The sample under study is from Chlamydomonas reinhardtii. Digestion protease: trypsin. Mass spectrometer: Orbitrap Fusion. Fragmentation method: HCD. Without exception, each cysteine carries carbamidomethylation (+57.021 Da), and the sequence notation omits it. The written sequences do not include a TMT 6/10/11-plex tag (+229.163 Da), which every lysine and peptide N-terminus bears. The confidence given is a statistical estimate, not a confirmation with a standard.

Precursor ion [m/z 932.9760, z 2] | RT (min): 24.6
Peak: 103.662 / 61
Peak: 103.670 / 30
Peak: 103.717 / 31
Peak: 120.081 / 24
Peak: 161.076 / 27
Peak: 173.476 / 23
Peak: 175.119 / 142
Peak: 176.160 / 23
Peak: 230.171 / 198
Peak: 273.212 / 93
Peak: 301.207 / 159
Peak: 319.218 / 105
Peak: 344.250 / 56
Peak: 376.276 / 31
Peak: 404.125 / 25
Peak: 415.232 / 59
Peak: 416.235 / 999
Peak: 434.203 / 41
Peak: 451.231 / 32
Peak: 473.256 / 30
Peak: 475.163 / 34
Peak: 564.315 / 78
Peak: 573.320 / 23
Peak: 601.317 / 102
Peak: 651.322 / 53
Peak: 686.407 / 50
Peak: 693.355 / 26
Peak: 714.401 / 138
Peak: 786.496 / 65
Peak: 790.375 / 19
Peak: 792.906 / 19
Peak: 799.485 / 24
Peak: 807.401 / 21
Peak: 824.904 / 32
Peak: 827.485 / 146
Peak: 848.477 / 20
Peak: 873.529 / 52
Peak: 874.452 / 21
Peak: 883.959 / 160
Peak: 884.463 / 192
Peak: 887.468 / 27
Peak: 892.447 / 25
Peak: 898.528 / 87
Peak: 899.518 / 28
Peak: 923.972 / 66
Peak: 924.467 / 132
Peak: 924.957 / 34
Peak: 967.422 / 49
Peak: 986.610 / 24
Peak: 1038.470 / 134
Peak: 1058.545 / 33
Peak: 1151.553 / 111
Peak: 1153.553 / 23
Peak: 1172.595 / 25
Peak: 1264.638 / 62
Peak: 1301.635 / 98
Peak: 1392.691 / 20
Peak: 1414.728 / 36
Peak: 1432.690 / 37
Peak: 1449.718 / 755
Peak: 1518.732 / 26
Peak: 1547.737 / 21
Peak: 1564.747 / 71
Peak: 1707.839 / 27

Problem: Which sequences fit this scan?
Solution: AN[Deamidated]GQIIACNEIFER [0.99]

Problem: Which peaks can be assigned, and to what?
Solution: 120.081 = immonium F | 175.119 = y1 | 230.171 = whole tag | 273.212 = a1 | 301.207 = b1 | 404.125 = internal CNE | 416.235 = b2 | 434.203 = y3-NH3 | 451.231 = y3 | 473.256 = b3 | 475.163 = internal ACNE | 564.315 = y4 | 573.320 = a4 | 601.317 = b4 | 686.407 = a5 | 693.355 = y5 | 714.401 = b5 | 790.375 = y6-NH3 | 799.485 = a6 | 807.401 = y6 | 827.485 = b6 | 898.528 = b7 | 923.972 = precursor-H2O^2 | 924.467 = precursor-NH3^2 | 1038.470 = y8 | 1058.545 = b8 | 1151.553 = y9 | 1172.595 = b9 | 1264.638 = y10 | 1301.635 = b10 | 1392.691 = y11 | 1414.728 = b11 | 1432.690 = y12-NH3 | 1449.718 = y12 | 1564.747 = y13

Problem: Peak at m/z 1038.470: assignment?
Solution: m/z 1038.470 represents y8, namely the last 8 residues (ACNEIFER), charge 1+.

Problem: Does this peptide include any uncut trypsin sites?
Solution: No missed sites.